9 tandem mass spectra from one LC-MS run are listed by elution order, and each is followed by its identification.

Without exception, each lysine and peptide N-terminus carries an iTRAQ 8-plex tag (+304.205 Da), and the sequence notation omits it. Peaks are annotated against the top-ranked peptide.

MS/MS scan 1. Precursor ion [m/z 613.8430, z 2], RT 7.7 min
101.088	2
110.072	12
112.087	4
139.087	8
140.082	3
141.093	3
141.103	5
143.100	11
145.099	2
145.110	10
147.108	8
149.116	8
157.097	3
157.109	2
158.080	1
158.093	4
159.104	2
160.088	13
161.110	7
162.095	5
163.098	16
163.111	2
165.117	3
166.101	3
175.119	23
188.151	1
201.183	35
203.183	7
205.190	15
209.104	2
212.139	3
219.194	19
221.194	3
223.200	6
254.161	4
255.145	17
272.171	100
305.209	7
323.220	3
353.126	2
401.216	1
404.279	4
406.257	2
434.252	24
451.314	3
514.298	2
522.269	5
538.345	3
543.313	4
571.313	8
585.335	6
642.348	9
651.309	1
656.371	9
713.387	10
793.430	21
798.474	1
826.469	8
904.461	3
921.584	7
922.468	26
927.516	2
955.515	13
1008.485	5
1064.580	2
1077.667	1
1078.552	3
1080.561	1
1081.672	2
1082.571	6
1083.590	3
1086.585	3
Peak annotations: 110.072 = imm(H), 112.087 = imm(R-NH3), 157.109 = y1-H2O, 158.093 = y1-NH3, 175.119 = y1, 209.104 = internal HA, 254.161 = y2-H2O, 255.145 = y2-NH3, 272.171 = y2, 305.209 = cleaved tag, 401.216 = y3, 406.257 = a1, 434.252 = b1, 514.298 = y4, 543.313 = a2, 571.313 = b2, 585.335 = y5, 642.348 = b3, 656.371 = y6, 713.387 = b4, 793.430 = y7, 798.474 = a5, 826.469 = b5, 927.516 = a6, 955.515 = b6
Top candidate: EHAALEPR
Confidence: 99%
Other contenders: -
Mods: only the fixed ones | Explained intensity: 51% | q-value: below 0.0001 | Precursor neutral mass: 1225.671 Da | Residues the ladder does not order: none

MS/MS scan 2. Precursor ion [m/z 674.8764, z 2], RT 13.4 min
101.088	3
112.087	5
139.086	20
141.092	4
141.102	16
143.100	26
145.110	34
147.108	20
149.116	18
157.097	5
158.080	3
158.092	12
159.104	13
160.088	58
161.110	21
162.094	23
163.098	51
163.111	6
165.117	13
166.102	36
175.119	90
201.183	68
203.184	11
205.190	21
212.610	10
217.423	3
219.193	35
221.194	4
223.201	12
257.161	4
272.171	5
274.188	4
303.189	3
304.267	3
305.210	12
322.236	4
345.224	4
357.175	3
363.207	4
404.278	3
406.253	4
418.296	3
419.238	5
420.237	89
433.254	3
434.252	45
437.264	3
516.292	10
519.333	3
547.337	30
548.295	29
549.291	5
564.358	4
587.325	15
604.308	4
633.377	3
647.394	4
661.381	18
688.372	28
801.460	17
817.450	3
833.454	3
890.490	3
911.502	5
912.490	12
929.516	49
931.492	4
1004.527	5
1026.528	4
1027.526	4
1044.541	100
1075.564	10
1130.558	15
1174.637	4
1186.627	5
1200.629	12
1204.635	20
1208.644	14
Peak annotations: 112.087 = imm(R-NH3), 158.092 = y1-NH3, 175.119 = y1, 257.161 = y2-NH3, 274.188 = y2, 305.210 = cleaved tag, 345.224 = y3, 420.237 = b1, 516.292 = y5, 548.295 = b2, 587.325 = y6, 633.377 = a3, 661.381 = b3, 688.372 = y7, 801.460 = y8, 833.454 = b5, 890.490 = b6, 911.502 = y9-H2O, 912.490 = y9-NH3, 929.516 = y9, 1004.527 = b7, 1075.564 = b8, 1174.637 = b9
Top candidate: DQITAGNAVR
Confidence: 99%
Other contenders: -
Mods: only the fixed ones | Explained intensity: 34% | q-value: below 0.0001 | Protein match: PurE domain-containing protein (A0A3Q1FVH4) | Location: 712-721 | Precursor neutral mass: 1347.738 Da | Residues the ladder does not order: none

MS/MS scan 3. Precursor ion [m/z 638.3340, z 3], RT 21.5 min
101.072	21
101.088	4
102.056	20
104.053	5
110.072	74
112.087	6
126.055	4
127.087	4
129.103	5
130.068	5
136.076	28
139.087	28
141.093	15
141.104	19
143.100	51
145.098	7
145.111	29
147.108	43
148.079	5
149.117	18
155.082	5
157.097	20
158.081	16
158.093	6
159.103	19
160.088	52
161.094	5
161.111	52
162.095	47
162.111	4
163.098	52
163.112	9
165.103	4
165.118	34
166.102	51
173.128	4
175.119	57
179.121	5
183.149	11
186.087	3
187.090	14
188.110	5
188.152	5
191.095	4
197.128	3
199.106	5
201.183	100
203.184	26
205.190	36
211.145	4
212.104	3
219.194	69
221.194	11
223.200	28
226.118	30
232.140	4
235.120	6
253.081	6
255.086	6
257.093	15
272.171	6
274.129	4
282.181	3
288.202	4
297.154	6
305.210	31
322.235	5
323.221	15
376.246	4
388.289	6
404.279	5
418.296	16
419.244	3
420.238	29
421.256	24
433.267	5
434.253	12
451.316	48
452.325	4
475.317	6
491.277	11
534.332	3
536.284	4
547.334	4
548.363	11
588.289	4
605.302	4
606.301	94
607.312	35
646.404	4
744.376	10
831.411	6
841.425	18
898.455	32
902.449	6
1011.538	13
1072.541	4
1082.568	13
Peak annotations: 101.072 = imm(Q), 110.072 = imm(H), 112.087 = imm(R-NH3), 158.093 = y1-NH3, 175.119 = y1, 297.154 = internal PQA, 305.210 = cleaved tag, 420.238 = b1, 421.256 = y3, 491.277 = b2, 536.284 = y4, 588.289 = b3-H2O, 606.301 = b3, 607.312 = y5, 744.376 = y6, 831.411 = b5, 841.425 = y7, 898.455 = y8, 902.449 = b6, 1011.538 = y9, 1072.541 = b8, 1082.568 = y10
Top candidate: DADPQALGPHADVFR
Confidence: 99%
Other contenders: -
Mods: only the fixed ones | Explained intensity: 29% | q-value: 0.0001 | Precursor neutral mass: 1911.980 Da | Residues the ladder does not order: P4-Q5, V13-F14

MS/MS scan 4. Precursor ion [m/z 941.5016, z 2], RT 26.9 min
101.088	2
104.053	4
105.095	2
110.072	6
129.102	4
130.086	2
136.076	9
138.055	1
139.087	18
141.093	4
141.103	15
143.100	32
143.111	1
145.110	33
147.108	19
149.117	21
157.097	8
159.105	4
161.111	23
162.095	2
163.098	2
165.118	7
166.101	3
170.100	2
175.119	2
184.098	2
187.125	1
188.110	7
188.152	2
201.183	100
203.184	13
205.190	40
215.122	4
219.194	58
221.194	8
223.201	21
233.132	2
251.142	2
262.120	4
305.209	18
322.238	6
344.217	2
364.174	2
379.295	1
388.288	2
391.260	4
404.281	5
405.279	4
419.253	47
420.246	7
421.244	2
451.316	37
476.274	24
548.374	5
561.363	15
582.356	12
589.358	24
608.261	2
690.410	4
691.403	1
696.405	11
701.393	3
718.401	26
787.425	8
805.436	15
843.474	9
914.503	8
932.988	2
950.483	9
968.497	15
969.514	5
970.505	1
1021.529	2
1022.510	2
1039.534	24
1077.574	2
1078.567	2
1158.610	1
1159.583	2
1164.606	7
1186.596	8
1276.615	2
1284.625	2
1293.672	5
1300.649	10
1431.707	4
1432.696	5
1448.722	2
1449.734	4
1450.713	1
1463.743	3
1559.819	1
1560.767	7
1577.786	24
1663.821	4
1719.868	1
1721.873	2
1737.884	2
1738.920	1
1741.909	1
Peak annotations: 104.053 = imm(M), 136.076 = imm(Y), 305.209 = cleaved tag, 391.260 = a1, 419.253 = b1, 451.316 = y1, 476.274 = b2, 561.363 = a3, 582.356 = y2, 589.358 = b3, 690.410 = a4, 696.405 = y3, 718.401 = b4, 787.425 = b5-H2O, 805.436 = b5, 843.474 = y4, 914.503 = y5, 932.988 = prec-NH3²⁺, 950.483 = b6-H2O, 968.497 = b6, 1021.529 = b7-H2O, 1022.510 = b7-NH3, 1039.534 = b7, 1077.574 = y6, 1158.610 = a8, 1164.606 = y7, 1186.596 = b8, 1276.615 = y8-NH3, 1300.649 = b9, 1431.707 = b10, 1463.743 = y10
Top candidate: NGLESYAFNMK
Confidence: 99%
Other contenders: -
Mods: only the fixed ones | Explained intensity: 38% | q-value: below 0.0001 | Precursor neutral mass: 1880.989 Da | Residues the ladder does not order: none

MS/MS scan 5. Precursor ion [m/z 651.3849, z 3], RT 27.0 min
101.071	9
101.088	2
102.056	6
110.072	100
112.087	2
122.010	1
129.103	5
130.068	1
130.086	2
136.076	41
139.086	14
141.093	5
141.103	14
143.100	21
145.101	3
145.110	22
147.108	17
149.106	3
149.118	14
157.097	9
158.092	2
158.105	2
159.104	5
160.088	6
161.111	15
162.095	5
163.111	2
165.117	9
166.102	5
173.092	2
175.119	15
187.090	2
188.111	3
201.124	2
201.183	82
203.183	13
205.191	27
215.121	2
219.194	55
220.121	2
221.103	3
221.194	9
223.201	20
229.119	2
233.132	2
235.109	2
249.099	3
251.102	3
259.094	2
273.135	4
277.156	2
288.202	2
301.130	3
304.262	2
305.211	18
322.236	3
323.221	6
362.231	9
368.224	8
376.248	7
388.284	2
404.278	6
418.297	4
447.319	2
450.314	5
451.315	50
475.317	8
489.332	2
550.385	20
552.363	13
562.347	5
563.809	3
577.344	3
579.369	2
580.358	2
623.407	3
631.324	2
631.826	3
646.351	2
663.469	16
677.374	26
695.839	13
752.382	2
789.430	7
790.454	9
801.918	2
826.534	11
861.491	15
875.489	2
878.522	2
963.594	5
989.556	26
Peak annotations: 101.071 = imm(Q), 110.072 = imm(H), 136.076 = imm(Y), 305.211 = cleaved tag, 362.231 = b1, 447.319 = a2, 451.315 = y1, 475.317 = b2, 550.385 = y2, 562.347 = b3, 563.809 = b8²⁺, 663.469 = y3, 677.374 = b4, 790.454 = b5, 826.534 = y4, 861.491 = b6, 963.594 = y5, 989.556 = b7
Top candidate: GISDLAQHYLVK
Confidence: 99%
Other contenders: -
Mods: only the fixed ones | Explained intensity: 40% | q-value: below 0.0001 | Precursor neutral mass: 1951.133 Da | Residues the ladder does not order: none

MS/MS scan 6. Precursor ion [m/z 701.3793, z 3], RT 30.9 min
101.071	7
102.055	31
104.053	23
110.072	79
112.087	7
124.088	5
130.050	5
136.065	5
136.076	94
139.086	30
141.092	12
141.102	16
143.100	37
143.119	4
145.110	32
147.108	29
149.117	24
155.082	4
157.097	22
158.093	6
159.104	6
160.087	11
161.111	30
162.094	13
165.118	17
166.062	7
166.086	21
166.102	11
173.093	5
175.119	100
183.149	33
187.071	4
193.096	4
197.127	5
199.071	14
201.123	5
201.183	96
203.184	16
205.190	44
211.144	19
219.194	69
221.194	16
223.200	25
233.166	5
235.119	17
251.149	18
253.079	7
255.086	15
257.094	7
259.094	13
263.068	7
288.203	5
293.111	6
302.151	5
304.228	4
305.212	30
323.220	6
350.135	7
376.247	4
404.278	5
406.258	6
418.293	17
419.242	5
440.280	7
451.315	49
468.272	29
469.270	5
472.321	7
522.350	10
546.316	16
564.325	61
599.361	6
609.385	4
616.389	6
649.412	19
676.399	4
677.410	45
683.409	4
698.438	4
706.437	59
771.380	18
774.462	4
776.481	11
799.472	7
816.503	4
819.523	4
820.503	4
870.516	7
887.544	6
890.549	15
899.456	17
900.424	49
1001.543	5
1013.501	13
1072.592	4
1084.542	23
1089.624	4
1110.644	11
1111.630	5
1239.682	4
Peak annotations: 102.055 = imm(E), 104.053 = imm(M), 112.087 = imm(R-NH3), 136.076 = imm(Y), 158.093 = y1-NH3, 175.119 = y1, 305.212 = cleaved tag, 440.280 = a1, 468.272 = b1, 599.361 = y5-NH3, 616.389 = y5, 698.438 = y6-NH3, 771.380 = b4, 799.472 = y7-NH3, 816.503 = y7, 870.516 = y8-NH3, 887.544 = y8, 900.424 = b5, 1001.543 = y9-NH3, 1013.501 = b6, 1072.592 = y10-NH3, 1084.542 = b7, 1089.624 = y10
Top candidate: YSSEEIAMATVTALRR
Confidence: 99%
Other contenders: -
Mods: only the fixed ones | Explained intensity: 27% | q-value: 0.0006 | Protein match: Fructose-bisphosphate aldolase (A0A3Q1ERN4) | Location: 244-259 | Precursor neutral mass: 2101.116 Da | Residues the ladder does not order: S2-E4, T10-V11, T12-R15

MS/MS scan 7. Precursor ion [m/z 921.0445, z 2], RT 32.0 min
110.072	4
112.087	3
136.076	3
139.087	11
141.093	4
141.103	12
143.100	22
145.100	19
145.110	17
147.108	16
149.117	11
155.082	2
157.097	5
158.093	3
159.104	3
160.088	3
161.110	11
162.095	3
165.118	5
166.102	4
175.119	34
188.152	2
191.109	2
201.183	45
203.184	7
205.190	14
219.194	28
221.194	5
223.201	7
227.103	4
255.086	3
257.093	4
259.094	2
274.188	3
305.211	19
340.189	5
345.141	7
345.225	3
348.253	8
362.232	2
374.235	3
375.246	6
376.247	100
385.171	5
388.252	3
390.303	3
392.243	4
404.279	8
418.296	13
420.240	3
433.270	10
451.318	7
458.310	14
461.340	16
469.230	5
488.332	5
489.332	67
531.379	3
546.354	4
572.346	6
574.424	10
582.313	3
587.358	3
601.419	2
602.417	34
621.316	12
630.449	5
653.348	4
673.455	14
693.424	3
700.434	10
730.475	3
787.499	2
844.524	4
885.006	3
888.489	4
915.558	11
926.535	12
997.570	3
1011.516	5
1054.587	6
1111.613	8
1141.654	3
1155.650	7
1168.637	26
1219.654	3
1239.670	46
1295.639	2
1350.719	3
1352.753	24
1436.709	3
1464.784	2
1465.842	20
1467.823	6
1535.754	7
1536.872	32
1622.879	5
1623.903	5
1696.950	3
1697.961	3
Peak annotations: 112.087 = imm(R-NH3), 158.093 = y1-NH3, 175.119 = y1, 227.103 = internal PE, 274.188 = y2, 305.211 = cleaved tag, 340.189 = internal PEI, 345.225 = y3, 348.253 = a1, 376.247 = b1, 458.310 = y4, 461.340 = a2, 469.230 = internal PEIE, 489.332 = b2, 574.424 = a3, 582.313 = internal PEIEL, 587.358 = y5, 602.417 = b3, 653.348 = internal PEIELA, 673.455 = b4, 700.434 = y6, 730.475 = b5, 787.499 = b6, 844.524 = b7, 915.558 = b8, 926.535 = y8, 997.570 = y9, 1054.587 = y10, 1111.613 = y11, 1141.654 = b10, 1168.637 = y12, 1239.670 = y13, 1352.753 = y14, 1465.842 = y15
Top candidate: ALIAGGGAPEIELAVR
Confidence: 99%
Other contenders: -
Mods: only the fixed ones | Explained intensity: 52% | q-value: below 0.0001 | Precursor neutral mass: 1840.074 Da | Residues the ladder does not order: P9-E10

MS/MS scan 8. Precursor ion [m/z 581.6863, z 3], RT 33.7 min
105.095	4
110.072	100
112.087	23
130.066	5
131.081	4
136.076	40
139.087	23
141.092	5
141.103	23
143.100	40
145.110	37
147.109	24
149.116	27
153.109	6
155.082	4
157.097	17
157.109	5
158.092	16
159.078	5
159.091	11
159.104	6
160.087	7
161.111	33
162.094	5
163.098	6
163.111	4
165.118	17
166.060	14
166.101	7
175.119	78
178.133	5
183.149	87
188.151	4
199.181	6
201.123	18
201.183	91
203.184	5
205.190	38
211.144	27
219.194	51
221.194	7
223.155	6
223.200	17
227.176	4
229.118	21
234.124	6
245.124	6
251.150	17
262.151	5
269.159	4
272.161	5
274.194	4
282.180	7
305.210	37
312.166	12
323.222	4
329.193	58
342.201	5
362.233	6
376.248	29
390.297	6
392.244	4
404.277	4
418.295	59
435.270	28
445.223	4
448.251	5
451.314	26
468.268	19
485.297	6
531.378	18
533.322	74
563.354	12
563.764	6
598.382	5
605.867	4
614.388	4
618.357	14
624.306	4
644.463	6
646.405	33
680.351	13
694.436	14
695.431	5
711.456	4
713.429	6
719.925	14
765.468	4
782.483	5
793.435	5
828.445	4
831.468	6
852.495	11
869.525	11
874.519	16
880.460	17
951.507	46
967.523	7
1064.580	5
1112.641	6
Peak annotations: 112.087 = imm(R-NH3), 157.109 = y1-H2O, 158.092 = y1-NH3, 175.119 = y1, 272.161 = internal SAL, 305.210 = cleaved tag, 312.166 = y3-NH3, 329.193 = y3, 342.201 = internal DIL, 390.297 = a1, 418.295 = b1, 435.270 = y8²⁺, 468.268 = y4-NH3, 485.297 = y4, 533.322 = b2, 598.382 = y5, 605.867 = y11²⁺, 646.405 = b3, 694.436 = y6-NH3, 711.456 = y6, 765.468 = y7-NH3, 852.495 = y8-NH3, 869.525 = y8, 874.519 = b5, 967.523 = y9-NH3
Top candidate: IDILDSALLRPGR
Confidence: 99%
Other contenders: -
Mods: only the fixed ones | Explained intensity: 31% | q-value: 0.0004 | Precursor neutral mass: 1742.037 Da | Residues the ladder does not order: L4-D5, S6-A7, P11-G12

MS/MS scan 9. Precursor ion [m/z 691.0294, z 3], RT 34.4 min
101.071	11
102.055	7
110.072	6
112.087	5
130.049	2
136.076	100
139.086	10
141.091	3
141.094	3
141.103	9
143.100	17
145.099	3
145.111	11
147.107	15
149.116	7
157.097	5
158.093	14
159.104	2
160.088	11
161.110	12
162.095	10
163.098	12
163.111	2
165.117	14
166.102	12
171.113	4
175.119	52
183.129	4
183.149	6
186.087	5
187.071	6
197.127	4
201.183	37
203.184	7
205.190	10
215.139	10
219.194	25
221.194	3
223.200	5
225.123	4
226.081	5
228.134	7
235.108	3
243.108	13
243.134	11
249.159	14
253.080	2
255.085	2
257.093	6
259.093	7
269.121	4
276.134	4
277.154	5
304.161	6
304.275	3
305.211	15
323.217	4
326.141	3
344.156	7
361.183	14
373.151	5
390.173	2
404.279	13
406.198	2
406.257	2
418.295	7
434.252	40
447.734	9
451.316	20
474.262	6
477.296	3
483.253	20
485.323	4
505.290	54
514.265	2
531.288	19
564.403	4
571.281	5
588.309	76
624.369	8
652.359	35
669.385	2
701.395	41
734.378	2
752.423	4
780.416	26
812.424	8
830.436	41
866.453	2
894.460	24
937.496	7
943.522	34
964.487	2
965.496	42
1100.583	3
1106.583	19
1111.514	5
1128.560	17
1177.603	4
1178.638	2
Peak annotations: 101.071 = imm(Q), 102.055 = imm(E), 112.087 = imm(R-NH3), 136.076 = imm(Y), 158.093 = y1-NH3, 171.113 = internal LG, 175.119 = y1, 186.087 = internal NA, 187.071 = internal GE, 215.139 = internal LE-CO, 225.123 = internal LE-H2O, 228.134 = internal LGG, 235.108 = internal AY, 243.108 = internal QN, 243.134 = internal LE, 249.159 = internal YL-CO, 276.134 = internal FQ, 277.154 = internal YL, 304.161 = y2, 305.211 = cleaved tag, 344.156 = y3-NH3, 361.183 = y3, 390.173 = internal FQN, 406.198 = internal YLE, 406.257 = a1, 434.252 = b1, 474.262 = y4, 477.296 = a2, 505.290 = b2, 514.265 = y5-NH3, 531.288 = y5, 571.281 = y6-NH3, 588.309 = y6, 624.369 = a3, 652.359 = b3, 701.395 = y7, 752.423 = a4, 780.416 = b4, 812.424 = y8-H2O, 830.436 = y8, 894.460 = b5, 937.496 = a6, 943.522 = y9, 965.496 = b6, 1106.583 = y10, 1128.560 = b7, 1177.603 = y11
Top candidate: EAFQNAYLELGGLGER
Confidence: 99%
Other contenders: -
Mods: only the fixed ones | Explained intensity: 67% | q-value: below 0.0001 | Precursor neutral mass: 2070.066 Da | Residues the ladder does not order: none

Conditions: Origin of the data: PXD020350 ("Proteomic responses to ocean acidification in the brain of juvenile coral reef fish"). The analysed material came from Acanthochromis polyacanthus. The protease here was trypsin. Analysis was carried out on Q Exactive HF.